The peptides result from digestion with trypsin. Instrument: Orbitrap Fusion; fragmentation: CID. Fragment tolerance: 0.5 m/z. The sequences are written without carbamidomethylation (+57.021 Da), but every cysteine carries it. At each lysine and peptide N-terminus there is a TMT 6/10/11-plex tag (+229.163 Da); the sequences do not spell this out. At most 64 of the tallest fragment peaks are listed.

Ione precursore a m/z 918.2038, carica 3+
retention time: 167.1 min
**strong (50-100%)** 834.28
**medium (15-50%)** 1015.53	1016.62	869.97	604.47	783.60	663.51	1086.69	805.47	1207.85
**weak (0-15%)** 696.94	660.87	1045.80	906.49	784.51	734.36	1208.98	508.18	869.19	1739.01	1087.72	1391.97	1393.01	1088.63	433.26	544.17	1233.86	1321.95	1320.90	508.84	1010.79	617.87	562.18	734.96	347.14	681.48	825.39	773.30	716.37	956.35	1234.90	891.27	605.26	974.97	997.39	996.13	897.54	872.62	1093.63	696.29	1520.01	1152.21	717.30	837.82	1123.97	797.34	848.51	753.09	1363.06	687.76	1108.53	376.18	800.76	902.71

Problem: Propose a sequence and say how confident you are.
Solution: LVELVPDLVLAQM[Oxidation]APIAATEGK, almost certain

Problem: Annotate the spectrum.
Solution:
y(1)	376.18
y(2)	433.26
y(4)	663.51
y(5)	734.36
y(6)	805.47
y(8)	1015.53
y(8)²⁺	508.18
y(9)	1086.69
y(10)	1233.86
y(11)²⁺	681.48
b(5)	783.60
b(9)	1207.85
b(9)²⁺	604.47
b(10)	1320.90
b(11)	1391.97
b(11)²⁺	696.94
b(12)	1520.01
b(13)²⁺	834.28
b(14)²⁺	869.97
b(18)²⁺	1045.80
y(5)-H2O	716.37
b(5) 13C	784.51
y(9) 13C	1087.72
b(9) 13C	1208.98
y(10) 13C	1234.90
b(10) 13C	1321.95
b(11) 13C	1393.01

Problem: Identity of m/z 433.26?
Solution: Peak at m/z 433.26, assigned y(2): the last 2 residues (GK), charge 1+.